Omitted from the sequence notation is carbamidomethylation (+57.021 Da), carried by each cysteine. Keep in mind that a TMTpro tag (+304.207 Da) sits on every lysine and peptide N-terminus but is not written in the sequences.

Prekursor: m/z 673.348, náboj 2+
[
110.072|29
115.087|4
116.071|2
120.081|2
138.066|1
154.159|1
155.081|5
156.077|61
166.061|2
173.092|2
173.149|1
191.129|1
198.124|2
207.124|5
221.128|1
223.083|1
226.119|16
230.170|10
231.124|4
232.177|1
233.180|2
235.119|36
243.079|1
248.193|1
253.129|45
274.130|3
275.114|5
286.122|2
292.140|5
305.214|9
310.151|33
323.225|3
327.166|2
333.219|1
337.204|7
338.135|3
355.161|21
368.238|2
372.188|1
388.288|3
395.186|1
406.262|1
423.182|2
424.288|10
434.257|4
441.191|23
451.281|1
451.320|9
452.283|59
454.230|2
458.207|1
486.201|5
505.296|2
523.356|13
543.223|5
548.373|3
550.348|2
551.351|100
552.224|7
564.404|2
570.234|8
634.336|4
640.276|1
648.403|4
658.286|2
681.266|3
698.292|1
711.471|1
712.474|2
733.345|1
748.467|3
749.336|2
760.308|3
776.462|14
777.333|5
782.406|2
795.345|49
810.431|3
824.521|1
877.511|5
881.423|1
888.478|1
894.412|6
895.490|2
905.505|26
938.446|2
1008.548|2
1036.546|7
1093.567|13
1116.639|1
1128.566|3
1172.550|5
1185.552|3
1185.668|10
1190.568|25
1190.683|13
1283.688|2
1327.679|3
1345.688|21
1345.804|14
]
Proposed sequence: FVPQEMGPH - 99%
Mods: only the fixed ones; Elemental formula: C55[13C]7H93N13[15N]2O16S; Calculated mass: 1344.6821 Da; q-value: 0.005; Specificity: one end was not made by the enzyme
Peaks accounted for: 110.07 immonium H | 120.08 immonium F | 138.07 y1-H2O | 155.08 GP internal | 156.08 y1 | 198.12 PQ-CO internal | 226.12 PQ internal | 235.12 y2-H2O | 253.13 y2 | 286.12 MGP internal | 292.14 y3-H2O | 305.21 tag ion | 310.15 y3 | 355.16 PQE internal | 423.18 y4-H2O | 424.29 a1 | 441.19 y4 | 452.28 b1 | 454.23 VPQE internal | 486.20 PQEM internal | 523.36 a2 | 543.22 PQEMG internal | 551.35 b2 | 552.22 y5-H2O | 570.23 y5 | 640.28 PQEMGP internal | 648.40 b3 | 681.27 y6-NH3 | 698.29 y6 | 748.47 a4 | 776.46 b4 | 777.33 y7-H2O | 795.35 y7 | 877.51 a5 | 888.48 b5-NH3 | 894.41 y8 | 905.51 b5 | 1008.55 a6 | 1036.55 b6 | 1093.57 b7 | 1345.69 precursor

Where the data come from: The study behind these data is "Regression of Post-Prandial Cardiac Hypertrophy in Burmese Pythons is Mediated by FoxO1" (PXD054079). Sampled organism(s): Python bivittatus. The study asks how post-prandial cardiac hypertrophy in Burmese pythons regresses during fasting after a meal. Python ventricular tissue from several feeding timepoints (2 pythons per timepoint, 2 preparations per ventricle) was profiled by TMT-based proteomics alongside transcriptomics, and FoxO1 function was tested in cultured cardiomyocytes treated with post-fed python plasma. Conditions of this sample: material: heart ventricle tissue; mixed: pooled feeding timepoints (TMT multiplex). Digestion: trypsin. Analysis was carried out on Q Exactive HF-X. Fragment m/z values are singly charged equivalents where a charge could be assigned, and as recorded otherwise.